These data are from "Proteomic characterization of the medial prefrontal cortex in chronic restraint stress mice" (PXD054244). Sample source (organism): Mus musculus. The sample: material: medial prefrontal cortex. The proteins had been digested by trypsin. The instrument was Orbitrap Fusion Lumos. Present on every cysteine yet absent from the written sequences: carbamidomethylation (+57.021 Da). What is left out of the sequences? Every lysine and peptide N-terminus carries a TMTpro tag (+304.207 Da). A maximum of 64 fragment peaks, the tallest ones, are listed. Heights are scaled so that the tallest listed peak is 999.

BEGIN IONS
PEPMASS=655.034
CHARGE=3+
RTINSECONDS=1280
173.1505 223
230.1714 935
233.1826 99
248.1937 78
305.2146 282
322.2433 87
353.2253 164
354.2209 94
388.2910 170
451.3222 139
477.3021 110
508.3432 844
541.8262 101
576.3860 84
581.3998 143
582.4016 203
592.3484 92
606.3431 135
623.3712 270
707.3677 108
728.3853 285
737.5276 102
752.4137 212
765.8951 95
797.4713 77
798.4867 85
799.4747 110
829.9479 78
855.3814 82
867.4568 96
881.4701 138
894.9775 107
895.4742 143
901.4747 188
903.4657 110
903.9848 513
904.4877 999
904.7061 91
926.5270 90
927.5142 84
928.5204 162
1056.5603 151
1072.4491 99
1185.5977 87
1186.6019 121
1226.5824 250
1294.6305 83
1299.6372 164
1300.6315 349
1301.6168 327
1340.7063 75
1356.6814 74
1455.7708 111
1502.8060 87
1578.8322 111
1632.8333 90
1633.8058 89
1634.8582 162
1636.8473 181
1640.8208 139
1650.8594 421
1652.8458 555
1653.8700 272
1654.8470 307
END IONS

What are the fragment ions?
ion	m/z
tag ion	305.2146
y1	451.3222
b3 2+	477.3021
y2	508.3432
b4 2+	541.8262
b5 2+	606.3431
y3	623.3712
b7 2+	728.3853
b1	737.5276
y4	752.4137
y5	881.4701
y8	1226.5824
b6	1340.7063
b7	1455.7708

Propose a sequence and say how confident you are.
KSEEEEDGK (prob. 99%)

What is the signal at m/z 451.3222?
For m/z 451.3222, the assignment is y1: the last residue (K), charge 1+.

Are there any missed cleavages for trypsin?
1 altogether: after K1.

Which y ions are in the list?
y1, y2, y3, y4, y5 and y8.

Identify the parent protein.
DNA topoisomerase 1 (Top1, Q04750), residues 166 to 174.